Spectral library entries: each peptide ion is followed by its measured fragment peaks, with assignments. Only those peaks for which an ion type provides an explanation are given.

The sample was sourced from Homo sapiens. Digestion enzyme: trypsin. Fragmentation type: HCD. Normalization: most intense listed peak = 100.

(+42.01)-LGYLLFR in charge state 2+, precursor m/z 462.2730
120.081 (9) "immonium F"
128.108 (58) "a(1)"
136.077 (100) "immonium Y"
156.103 (26) "b(1)"
158.094 (7) "y(1)-NH3"
175.120 (45) "y(1)"
193.099 (47) "int(GY-CO)"
195.114 (2) "b(2)-H2O"
199.181 (2) "int(LL-CO)"
213.125 (11) "b(2)"
221.093 (8) "int(GY)"
227.176 (3) "int(LL)"
305.162 (18) "y(2)-NH3"
322.189 (27) "y(2)"
334.179 (11) "int(GYL)"
348.195 (14) "a(3)"
376.190 (11) "b(3)"
418.250 (7) "y(3)-NH3"
435.274 (46) "y(3)"
489.273 (2) "b(4)"
531.333 (4) "y(4)-NH3"
548.359 (81) "y(4)"
711.422 (11) "y(5)"
768.445 (70) "y(6)"
Match confidence: 0.99

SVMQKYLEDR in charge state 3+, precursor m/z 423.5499
112.088 (2) "immonium R-NH3"
136.076 (8) "immonium Y"
158.093 (4) "y(1)-NH3"
159.114 (100) "a(2)"
175.120 (34) "y(1)"
187.109 (11) "b(2)"
215.140 (2) "int(LE-CO)"
243.134 (2) "int(LE)"
249.161 (4) "int(YL-CO)"
260.108 (14) "int(MQ)"
273.121 (3) "y(2)-NH3"
277.158 (2) "int(YL)"
290.147 (25) "y(2)"
388.204 (2) "int(MQK)"
401.180 (2) "y(3)-H2O"
419.191 (11) "y(3)"
467.248 (2) "y(7)-H2O++"
532.276 (22) "y(4)"
541.772 (2) "y(8)++"
551.267 (4) "int(MQKY)"
678.310 (3) "y(5)-NH3"
695.340 (45) "y(5)"
823.435 (26) "y(6)"
934.476 (2) "y(7)-NH3"
951.501 (2) "y(7)"
Match confidence: 0.99